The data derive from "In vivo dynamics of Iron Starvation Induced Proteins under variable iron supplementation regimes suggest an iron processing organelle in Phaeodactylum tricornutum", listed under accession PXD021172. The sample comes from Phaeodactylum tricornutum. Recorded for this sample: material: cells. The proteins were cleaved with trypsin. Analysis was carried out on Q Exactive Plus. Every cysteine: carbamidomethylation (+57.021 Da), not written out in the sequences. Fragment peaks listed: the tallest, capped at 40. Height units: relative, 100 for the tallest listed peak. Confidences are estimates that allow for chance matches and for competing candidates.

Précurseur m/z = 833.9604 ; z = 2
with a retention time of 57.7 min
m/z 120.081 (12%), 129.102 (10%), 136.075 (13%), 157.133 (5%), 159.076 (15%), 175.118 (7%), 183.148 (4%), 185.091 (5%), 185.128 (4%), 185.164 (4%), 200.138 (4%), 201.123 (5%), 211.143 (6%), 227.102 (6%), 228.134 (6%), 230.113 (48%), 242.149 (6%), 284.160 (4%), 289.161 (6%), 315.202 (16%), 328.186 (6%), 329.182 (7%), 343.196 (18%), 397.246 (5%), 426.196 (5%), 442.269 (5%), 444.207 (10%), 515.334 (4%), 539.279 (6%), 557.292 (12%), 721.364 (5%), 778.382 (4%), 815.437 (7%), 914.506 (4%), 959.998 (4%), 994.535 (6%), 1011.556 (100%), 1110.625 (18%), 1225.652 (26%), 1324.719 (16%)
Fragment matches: nothing assigned
Best match: no peptide assigned